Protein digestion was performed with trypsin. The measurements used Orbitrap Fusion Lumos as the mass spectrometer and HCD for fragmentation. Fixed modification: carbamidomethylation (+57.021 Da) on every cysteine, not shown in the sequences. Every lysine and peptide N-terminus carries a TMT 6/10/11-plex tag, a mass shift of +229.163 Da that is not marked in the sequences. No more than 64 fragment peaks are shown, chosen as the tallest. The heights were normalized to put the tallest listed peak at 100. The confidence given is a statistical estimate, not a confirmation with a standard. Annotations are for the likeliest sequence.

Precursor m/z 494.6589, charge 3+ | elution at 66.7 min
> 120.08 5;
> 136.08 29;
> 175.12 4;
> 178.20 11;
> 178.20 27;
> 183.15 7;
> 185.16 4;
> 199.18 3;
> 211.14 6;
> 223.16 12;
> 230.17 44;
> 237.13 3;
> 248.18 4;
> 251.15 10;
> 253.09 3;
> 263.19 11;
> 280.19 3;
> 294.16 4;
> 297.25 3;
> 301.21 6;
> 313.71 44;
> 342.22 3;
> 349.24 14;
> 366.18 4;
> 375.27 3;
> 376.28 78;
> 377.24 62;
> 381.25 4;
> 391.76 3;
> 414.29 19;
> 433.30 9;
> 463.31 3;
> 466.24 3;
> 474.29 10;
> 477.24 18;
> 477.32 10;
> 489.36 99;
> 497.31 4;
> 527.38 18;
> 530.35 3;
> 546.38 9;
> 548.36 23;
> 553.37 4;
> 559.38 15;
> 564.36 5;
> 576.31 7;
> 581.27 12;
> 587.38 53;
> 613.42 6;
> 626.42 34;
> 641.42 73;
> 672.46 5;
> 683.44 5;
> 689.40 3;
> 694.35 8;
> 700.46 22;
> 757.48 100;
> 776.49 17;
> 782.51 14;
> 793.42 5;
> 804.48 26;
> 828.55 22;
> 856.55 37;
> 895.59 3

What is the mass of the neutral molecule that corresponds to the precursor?
Taking the proton mass 1.00728 off the m/z and then multiplying by 3 gives 1480.955 Da.

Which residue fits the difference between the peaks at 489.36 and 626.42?
Gap of 137.06 observed, consistent with residue mass 137.06 for histidine (H).

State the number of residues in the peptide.
Length: 9 residues.

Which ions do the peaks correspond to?
| m/z | ion |
|---|---|
| 376.28 | y1 |
| 489.36 | y2 |
| 626.42 | y3 |
| 313.71 | y3++ |
| 782.51 | y5 |
| 391.76 | y5++ |
| 895.59 | y6 |
| 553.37 | y8++ |
| 377.24 | b1 |
| 474.29 | b2 |
| 587.38 | b3 |
| 700.46 | b4 |
| 757.48 | b5 |
| 856.55 | b6 |
| 497.31 | b7++ |
| 349.24 | a1 |
| 559.38 | a3 |
| 672.46 | a4 |
| 828.55 | a6 |
| 183.15 | int. PI-CO |
| 211.14 | int. PI |
| 223.16 | int. HL-CO |
| 237.13 | int. VH |
| 251.15 | int. HL |
| 294.16 | int. GVH |
| 381.25 | int. PILG |
| 120.08 | F immonium |
| 230.17 | cleaved tag |

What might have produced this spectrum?
* FPILGVHLK	0.99

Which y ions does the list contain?
y1, y2, y3, y5, y6 and y8.

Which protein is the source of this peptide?
RAS guanyl-releasing protein 2 (Rasgrp2, Q9QUG9), residues 301 to 309.

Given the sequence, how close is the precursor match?
With a calculated m/z of 494.6585, the error comes to +0.9 ppm.